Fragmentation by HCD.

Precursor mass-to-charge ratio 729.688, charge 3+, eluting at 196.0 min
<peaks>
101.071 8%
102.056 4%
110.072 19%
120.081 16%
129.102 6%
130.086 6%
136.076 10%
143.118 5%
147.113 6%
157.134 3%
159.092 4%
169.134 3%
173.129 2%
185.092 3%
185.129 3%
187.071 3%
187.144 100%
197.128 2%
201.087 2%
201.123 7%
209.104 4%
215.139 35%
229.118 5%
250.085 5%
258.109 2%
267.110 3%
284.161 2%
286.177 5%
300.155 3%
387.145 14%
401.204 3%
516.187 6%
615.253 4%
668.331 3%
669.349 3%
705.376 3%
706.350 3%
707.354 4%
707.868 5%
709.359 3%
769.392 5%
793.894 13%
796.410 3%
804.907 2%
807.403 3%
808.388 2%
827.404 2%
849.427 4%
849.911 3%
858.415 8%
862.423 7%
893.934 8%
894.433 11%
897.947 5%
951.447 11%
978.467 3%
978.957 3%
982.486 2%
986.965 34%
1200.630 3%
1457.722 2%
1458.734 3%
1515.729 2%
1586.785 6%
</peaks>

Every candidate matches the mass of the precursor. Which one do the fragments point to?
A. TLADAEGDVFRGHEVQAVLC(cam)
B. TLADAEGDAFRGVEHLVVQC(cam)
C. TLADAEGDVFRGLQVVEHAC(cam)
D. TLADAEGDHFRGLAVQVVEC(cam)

Which one? C, TLADAEGDVFRGLQVVEHAC(cam). Matched b and y ions: 10 for A, 10 for B, 14 for C and 10 for D.

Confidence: confident
Matched peaks: 101.071: immonium Q, 102.056: immonium E, 110.072: immonium H, 120.081: immonium F, 157.134: int. LA-CO, 185.129: int. LA, 187.071: int. AD, 187.144: a2, 197.128: b2-H2O, 201.087: int. AE, 201.123: int. VE-CO, 209.104: int. HA, 215.139: b2, 229.118: int. VE, 250.085: y2, 258.109: int. ADA, 267.110: int. EH, 286.177: b3, 300.155: int. LAD, 387.145: y3, 401.204: b4, 516.187: y4, 615.253: y5, 707.868: y12 2+, 793.894: y14 2+, 858.415: y15 2+, 893.934: y16 2+, 894.433: y16 2+ iso1, 951.447: y17 2+, 986.965: y18 2+, 1586.785: y14